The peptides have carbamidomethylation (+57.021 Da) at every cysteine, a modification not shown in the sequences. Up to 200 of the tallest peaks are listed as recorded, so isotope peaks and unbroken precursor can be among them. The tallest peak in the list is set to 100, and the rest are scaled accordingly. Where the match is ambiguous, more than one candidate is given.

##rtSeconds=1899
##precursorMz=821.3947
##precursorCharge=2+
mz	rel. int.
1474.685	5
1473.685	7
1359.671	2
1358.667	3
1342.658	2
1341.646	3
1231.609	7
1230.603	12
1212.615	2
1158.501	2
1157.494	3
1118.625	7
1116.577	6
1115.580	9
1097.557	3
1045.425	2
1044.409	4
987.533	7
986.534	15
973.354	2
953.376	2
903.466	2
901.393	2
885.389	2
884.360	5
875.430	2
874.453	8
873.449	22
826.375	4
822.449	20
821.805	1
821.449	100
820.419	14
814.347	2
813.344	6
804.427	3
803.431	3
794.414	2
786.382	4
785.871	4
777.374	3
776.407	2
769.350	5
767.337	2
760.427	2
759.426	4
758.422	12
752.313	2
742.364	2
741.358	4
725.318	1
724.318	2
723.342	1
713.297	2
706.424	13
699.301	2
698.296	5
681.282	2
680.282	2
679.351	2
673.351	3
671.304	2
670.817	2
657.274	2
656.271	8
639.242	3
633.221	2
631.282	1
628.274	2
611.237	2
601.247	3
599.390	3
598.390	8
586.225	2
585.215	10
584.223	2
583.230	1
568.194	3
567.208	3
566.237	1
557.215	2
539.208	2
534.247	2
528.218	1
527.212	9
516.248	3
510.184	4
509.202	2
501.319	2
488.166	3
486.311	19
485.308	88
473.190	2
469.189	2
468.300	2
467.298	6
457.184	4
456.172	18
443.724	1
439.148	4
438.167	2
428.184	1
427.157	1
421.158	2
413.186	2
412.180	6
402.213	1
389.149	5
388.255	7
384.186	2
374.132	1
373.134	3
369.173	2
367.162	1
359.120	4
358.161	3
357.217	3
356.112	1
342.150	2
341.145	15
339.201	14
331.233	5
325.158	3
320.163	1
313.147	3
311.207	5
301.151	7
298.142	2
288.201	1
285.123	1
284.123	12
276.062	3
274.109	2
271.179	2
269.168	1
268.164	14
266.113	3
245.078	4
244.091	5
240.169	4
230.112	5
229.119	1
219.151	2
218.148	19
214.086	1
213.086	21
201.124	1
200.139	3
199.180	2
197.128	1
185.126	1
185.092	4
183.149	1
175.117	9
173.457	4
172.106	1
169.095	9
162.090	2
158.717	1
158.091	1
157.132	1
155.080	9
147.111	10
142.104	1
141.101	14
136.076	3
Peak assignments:
* 175.117 = y1+ +R
* 288.201 = y2+ +L
* 758.422 = y6+
* 244.091 = b3+ +DGA
* 341.145 = b4+ +P
* 656.271 = b7+ +SPM
* 884.360 = b9+ +MP
* 158.091 = y1-NH3+
* 271.179 = y2-NH3+
* 313.147 = a4+
* 628.274 = a7+
* 342.150 = b4+ isotope
* 657.274 = b7+ isotope
* 759.426 = y6+ isotope
* 760.427 = y6+ 2nd isotope
Match: DGAPSPMMPNEARLR
P(correct): 90%
Alternative assignments: none close
Modified residues: none; Elemental formula: C67H112N22O22S2; Theoretical neutral mass: 1640.7763 Da; Error: -0.9 ppm; Share of listed intensity explained: 8%; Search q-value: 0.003; Protein: DNA-directed RNA polymerase II subunit RPB2 (Polr2b, Q8CFI7); Location: 102-116; Taxon: Mus musculus; Neutral mass: 1640.775 Da

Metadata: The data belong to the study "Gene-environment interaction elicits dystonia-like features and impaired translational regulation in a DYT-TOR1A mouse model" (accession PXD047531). The sample material stems from Mus musculus. Recorded for this sample: material: cerebral cortex; treatment: naive (no nerve injury); fraction: 5. Digestion enzyme: trypsin. Fragment spectra were generated by HCD and measured on Orbitrap Fusion.